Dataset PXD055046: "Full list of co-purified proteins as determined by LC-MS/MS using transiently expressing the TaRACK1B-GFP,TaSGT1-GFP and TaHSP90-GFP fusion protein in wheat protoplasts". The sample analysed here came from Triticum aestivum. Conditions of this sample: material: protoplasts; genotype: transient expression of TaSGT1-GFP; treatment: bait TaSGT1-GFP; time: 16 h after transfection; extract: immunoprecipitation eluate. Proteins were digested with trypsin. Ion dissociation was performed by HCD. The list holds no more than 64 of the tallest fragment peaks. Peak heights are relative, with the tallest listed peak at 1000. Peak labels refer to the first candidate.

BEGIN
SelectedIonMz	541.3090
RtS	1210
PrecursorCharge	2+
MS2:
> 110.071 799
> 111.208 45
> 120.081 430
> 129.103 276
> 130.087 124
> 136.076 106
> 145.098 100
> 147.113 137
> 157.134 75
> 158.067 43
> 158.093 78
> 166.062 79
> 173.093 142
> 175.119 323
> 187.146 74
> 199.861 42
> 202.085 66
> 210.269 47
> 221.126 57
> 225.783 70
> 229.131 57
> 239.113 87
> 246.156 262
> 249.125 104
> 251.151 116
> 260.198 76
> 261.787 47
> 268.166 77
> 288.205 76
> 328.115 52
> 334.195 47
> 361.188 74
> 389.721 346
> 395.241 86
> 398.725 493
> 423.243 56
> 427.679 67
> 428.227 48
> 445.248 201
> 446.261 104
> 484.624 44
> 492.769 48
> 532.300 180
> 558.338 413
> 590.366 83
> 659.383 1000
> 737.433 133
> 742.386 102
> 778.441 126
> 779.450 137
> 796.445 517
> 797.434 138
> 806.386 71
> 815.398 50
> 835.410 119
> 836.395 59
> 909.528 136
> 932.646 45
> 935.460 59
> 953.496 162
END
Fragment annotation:
175.119,y1 +R
246.156,y2 +A
445.248,y4 +QA
558.338,y5 +L
659.383,y6 +T
796.445,y7 +H
398.725,y7^2+
909.528,y8 +L
173.093,b2 +AT
158.093,y1-NH3
229.131,y2-NH3
428.227,y4-NH3
778.441,y7-H2O
389.721,y7-H2O^2+
446.261,y8-H2O^2+
268.166,b3-H2O
145.098,a2
532.300,precursor-H2O^2+
239.113,internal-HT
251.151,internal-LH
110.071,Imm-H
Peptide call: ATLHTLQAAR
Chance of being right: 99%
Other candidates: none in contention
PTMs: none; Formula: C46H80N16O14; Calculated monoisotopic mass: 1080.6040 Da; Precursor mass error: -0.5 ppm; Bonds covered: 7 of 9; Neutral mass: 1080.603 Da